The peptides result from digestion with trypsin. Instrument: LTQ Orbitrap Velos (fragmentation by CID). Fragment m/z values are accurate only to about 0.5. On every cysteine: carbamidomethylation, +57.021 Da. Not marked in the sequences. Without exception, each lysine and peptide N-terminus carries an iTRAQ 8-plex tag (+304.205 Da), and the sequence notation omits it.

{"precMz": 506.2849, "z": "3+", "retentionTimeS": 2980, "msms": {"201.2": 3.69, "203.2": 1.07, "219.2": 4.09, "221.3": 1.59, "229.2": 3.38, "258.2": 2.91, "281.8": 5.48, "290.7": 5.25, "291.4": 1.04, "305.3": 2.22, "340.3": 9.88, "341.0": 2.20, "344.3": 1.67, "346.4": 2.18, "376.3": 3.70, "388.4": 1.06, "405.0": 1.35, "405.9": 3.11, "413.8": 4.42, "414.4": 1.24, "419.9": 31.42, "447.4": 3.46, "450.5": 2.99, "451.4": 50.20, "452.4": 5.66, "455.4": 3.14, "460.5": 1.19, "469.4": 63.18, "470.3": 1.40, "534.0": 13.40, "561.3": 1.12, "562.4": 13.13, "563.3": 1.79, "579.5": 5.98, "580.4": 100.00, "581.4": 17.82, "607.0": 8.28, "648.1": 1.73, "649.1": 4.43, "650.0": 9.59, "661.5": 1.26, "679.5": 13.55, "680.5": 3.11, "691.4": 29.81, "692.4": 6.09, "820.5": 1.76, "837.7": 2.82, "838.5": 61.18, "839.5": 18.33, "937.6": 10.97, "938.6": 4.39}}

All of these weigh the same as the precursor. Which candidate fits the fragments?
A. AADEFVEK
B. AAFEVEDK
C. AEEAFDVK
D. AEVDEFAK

Result: A, AADEFVEK. For the b and y ions, the match counts are 12 for A, 3 for B, 2 for C and 2 for D.

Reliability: secure, 99%
Peaks accounted for:
580.4: y2+
469.4: b6++
838.5: b5+
451.4: y1+
419.9: b5++
691.4: b4+
839.5: b5+ isotope
581.4: y2+ isotope
679.5: y3+
534.0: b7++
562.4: b3+
937.6: b6+
340.3: y3++
692.4: b4+ isotope
452.4: y1+ isotope
290.7: y2++
413.8: y4++
376.3: b1+
447.4: b2+
680.5: y3+ isotope
346.4: b4++
563.3: b3+ isotope